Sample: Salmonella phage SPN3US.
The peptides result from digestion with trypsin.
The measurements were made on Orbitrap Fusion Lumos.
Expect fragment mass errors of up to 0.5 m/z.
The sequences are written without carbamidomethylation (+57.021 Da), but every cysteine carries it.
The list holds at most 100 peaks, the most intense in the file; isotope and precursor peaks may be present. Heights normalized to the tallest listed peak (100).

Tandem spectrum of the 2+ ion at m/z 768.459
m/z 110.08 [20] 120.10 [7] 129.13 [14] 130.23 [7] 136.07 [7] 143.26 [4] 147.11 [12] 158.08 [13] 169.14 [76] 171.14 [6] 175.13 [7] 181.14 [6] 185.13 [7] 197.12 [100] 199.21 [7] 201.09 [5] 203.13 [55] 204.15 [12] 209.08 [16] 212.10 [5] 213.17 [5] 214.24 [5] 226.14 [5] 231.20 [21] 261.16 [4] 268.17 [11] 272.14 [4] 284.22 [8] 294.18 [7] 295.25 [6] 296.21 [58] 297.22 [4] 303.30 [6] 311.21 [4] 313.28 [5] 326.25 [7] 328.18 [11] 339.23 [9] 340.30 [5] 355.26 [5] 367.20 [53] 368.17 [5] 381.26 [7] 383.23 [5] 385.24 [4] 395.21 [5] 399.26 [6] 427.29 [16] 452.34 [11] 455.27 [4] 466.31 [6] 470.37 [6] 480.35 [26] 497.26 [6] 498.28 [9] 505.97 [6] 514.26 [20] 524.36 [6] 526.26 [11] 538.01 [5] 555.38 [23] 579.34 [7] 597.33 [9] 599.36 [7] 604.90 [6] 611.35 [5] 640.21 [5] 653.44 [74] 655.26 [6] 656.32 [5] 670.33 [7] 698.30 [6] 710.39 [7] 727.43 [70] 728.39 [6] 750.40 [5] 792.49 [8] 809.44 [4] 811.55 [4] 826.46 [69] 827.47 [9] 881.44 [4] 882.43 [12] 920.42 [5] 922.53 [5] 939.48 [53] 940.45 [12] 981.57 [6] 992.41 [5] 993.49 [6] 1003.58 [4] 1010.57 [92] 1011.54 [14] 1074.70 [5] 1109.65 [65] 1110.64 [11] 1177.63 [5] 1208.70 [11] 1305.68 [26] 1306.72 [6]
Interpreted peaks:
147.11  y1 +K
204.15  y2 +G
303.30  y3 +V
514.26  y5 +PN
670.33  y6 +R
727.43  y7 +G
826.46  y8 +V
939.48  y9 +L
470.37  y9^2+
1010.57  y10 +A
1109.65  y11 +V
555.38  y11^2+
1208.70  y12 +V
604.90  y12^2+
1305.68  y13 +P
653.44  y13^2+
231.20  b2 +MV
328.18  b3 +P
427.29  b4 +V
526.26  b5 +V
597.33  b6 +A
129.13  y1-H2O
497.26  y5-NH3
922.53  y9-NH3
993.49  y10-NH3
579.34  b6-H2O
203.13  a2
498.28  a5
728.39  y7 isotope
827.47  y8 isotope
940.45  y9 isotope
1011.54  y10 isotope
1110.64  y11 isotope
1306.72  y13 isotope
Possible peptides:
1. MVPVVALVGRPNVGK, 0.99
Mods: none
Elemental formula: C69H122N20O17S
Theoretical neutral mass: 1534.9018 Da
Backbone bonds with an ion: 12 of 14
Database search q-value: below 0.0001
Observed mass: 1534.903 Da